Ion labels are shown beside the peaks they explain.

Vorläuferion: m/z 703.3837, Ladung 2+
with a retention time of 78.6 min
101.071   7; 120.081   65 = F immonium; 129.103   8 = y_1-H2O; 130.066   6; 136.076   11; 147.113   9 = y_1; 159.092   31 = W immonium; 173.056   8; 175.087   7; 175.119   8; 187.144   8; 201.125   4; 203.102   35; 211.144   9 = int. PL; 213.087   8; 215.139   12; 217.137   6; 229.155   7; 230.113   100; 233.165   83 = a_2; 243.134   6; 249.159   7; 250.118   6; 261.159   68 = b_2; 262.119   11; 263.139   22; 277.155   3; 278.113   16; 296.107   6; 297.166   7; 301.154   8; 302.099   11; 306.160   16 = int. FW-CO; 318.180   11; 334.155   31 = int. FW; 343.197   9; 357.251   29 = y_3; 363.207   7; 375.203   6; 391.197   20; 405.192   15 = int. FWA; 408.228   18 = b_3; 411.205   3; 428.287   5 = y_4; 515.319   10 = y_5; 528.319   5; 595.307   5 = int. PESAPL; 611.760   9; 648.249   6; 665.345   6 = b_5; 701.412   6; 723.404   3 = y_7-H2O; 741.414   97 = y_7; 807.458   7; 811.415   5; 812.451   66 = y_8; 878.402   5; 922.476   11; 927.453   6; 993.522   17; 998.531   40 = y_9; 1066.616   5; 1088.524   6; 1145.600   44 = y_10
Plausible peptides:
#1 FIFWAPESAPLK [near certain, 99%]
Modified residues: none; Chemical formula: C71H100N14O16; Error: +6.2 ppm; Cleavages seen: 8 of 11; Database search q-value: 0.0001; Order not fixed by the main ion series: F1-I2, P6-E7, P10-L11

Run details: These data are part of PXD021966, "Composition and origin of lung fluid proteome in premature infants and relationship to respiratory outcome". The biological material was derived from Homo sapiens. Sample details: material: tracheal aspirate; clinical group: intubated premature infant with lung injury. The protease used was trypsin. Fragment spectra were generated by HCD and measured on Q Exactive.